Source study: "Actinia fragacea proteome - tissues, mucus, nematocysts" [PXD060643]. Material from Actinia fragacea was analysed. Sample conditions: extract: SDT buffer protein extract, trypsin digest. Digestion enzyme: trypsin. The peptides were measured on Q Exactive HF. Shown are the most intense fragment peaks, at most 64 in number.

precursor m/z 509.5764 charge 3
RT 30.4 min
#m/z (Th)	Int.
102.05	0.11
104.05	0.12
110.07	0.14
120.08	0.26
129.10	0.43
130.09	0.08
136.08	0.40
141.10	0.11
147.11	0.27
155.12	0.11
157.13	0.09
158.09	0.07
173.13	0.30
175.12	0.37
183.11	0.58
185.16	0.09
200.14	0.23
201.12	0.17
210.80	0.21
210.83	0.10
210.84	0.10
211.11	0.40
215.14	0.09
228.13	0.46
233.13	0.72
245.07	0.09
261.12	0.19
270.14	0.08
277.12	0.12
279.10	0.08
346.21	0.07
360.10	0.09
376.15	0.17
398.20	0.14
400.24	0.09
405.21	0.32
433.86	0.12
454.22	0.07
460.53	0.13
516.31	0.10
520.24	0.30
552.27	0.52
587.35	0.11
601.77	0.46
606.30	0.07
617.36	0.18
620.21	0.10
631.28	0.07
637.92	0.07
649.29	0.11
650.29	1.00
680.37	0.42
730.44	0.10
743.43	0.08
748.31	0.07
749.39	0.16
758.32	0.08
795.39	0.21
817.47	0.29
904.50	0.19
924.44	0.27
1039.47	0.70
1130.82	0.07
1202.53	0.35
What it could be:
- LNPYDEDKFTER	almost certain, 99%
Elemental formula: C67H99N17O24 | Mass error: +1.6 ppm | Share of listed intensity explained: 62% | Bond coverage: 9 of 11 | Peptide ends: one end was not made by the enzyme | Order not fixed by the main ion series: L1-N2, T10-E11
Fragment ions: {"102.05": "E immonium", "120.08": "F immonium", "136.08": "Y immonium", "158.09": "y1-NH3", "175.12": "y1", "200.14": "a2", "211.11": "b2-NH3", "228.13": "b2", "233.13": "int(PY-CO)", "245.07": "int(DE)", "261.12": "int(PY)", "279.10": "int(YD)", "360.10": "int(DED)", "376.15": "int(PYD)", "398.20": "y6^2", "405.21": "y3", "433.86": "y10^3", "520.24": "y8^2", "552.27": "y4", "601.77": "y9^2", "620.21": "int(PYDED)", "650.29": "y10^2", "680.37": "y5", "748.31": "int(PYDEDK)", "795.39": "y6", "924.44": "y7", "1039.47": "y8", "1202.53": "y9"}